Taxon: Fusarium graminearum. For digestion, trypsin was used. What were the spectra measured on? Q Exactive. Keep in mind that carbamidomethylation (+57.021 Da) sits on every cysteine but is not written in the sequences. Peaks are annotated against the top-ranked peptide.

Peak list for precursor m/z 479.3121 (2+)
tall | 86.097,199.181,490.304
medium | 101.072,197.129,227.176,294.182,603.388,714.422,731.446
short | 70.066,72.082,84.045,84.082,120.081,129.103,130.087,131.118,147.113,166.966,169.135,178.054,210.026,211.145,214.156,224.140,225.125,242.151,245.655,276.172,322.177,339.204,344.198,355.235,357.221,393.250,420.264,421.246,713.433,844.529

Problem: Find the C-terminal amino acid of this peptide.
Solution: Lysine, K.

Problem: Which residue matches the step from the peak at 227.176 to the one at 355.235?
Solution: For a gap of 128.059, the match is glutamine (Q), with residue mass 128.059.

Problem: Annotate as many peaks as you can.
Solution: 147.113 (y1 +K), 294.182 (y2 +F), 393.250 (y3 +V), 490.304 (y4 +P), 245.655 (y4 2+), 603.388 (y5 +L), 731.446 (y6 +Q), 844.529 (y7 +L), 227.176 (b2 +LL), 355.235 (b3 +Q), 129.103 (y1-H2O), 130.087 (y1-NH3), 276.172 (y2-H2O), 714.422 (y6-NH3), 199.181 (a2), 169.135 (int PV-CO), 197.129 (int PV), 211.145 (int LP), 214.156 (int LQ-CO), 242.151 (int LQ), 339.204 (int QLP), 344.198 (int PVF), 70.066 (P immonium), 72.082 (V immonium), 84.045 (Q-NH3 immonium), 84.082 (K-NH3 immonium), 86.097 (L/I immonium), 101.072 (Q immonium), 120.081 (F immonium)

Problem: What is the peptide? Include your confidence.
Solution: LLQLPVFK
Assignment confidence: 0.99

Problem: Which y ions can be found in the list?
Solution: y1, y2, y3, y4, y5, y6 and y7.

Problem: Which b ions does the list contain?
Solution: b2 and b3.